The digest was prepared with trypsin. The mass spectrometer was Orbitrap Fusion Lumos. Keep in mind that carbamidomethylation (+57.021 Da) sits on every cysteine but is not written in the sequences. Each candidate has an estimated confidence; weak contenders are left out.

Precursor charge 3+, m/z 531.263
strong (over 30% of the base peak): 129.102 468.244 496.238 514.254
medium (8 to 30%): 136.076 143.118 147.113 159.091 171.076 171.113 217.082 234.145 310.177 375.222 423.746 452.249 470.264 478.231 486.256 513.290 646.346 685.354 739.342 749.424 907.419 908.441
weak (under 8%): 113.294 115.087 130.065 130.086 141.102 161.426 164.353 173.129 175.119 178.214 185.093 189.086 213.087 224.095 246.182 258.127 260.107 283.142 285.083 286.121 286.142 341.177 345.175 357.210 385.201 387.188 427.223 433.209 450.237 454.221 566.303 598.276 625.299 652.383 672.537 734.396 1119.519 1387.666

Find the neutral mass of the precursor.
1590.767 Da, i.e. (m/z − 1.00728) × 3.

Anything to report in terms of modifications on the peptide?
No modifications to list.

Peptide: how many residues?
Length: 13 residues.

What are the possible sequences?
{"TDKKPDPANWEYK": "very high, 99%"}

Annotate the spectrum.
129.102 [y1-18], 130.086 [y1-17], 136.076 [imm. Y], 147.113 [y1], 159.091 [imm. W], 189.086 [a2], 217.082 [b2], 283.142 [PAN internal], 310.177 [y2], 345.175 [b3], 427.223 [b8^2], 454.221 [y7^2], 625.299 [y4], 685.354 [b6], 739.342 [y5], 907.419 [y7], 1119.519 [y9]